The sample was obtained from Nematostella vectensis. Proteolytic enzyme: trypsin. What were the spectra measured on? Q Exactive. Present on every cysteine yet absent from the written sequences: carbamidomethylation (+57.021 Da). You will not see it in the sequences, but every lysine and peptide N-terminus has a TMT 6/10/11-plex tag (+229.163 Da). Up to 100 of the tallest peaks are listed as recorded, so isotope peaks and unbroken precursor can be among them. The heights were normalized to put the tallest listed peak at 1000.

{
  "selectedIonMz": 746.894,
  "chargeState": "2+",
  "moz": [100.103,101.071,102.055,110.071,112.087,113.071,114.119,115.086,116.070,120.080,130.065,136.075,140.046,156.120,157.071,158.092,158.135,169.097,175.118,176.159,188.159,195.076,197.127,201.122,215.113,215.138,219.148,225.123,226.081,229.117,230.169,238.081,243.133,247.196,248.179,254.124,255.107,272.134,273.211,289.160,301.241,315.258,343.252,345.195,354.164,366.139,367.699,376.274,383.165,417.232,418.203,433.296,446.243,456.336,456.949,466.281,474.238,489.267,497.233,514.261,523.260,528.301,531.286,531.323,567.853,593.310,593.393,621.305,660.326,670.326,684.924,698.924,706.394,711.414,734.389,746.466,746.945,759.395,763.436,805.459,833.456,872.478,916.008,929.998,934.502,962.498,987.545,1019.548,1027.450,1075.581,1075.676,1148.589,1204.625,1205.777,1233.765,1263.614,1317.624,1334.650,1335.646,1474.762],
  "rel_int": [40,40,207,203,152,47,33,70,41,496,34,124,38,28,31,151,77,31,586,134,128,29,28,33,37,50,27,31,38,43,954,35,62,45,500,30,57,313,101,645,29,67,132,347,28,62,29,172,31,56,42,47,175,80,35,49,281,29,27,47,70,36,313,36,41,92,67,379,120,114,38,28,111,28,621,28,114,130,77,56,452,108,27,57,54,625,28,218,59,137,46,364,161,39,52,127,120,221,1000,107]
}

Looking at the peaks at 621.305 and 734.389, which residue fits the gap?
The match is leucine or isoleucine (L/I): gap 113.084, residue mass 113.084.

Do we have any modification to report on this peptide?
Modifications to report: none.

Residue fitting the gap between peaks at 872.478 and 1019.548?
The residue mass of phenylalanine (F) is 147.068, which matches the gap of 147.070.

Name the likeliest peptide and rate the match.
DEFLVELENR
Reliability: 99%

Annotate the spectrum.
175.12 -> y1, 289.16 -> y2, 418.20 -> y3, 531.29 -> y4, 660.33 -> y5, 759.40 -> y6, 872.48 -> y7, 1019.55 -> y8, 1148.59 -> y9, 345.20 -> b1, 474.24 -> b2, 621.31 -> b3, 734.39 -> b4, 833.46 -> b5, 962.50 -> b6, 1075.58 -> b7, 1204.63 -> b8, 158.09 -> y1-NH3, 272.13 -> y2-NH3, 514.26 -> y4-NH3, 446.24 -> a2, 593.31 -> a3, 706.39 -> a4, 805.46 -> a5, 934.50 -> a6, 201.12 -> int VE-CO, 215.14 -> int EL-CO, 225.12 -> int EL-H2O, 229.12 -> int VE, 243.13 -> int EL, 489.27 -> int EFLV, 102.06 -> immonium E, 112.09 -> immonium R-NH3, 120.08 -> immonium F, 230.17 -> tag ion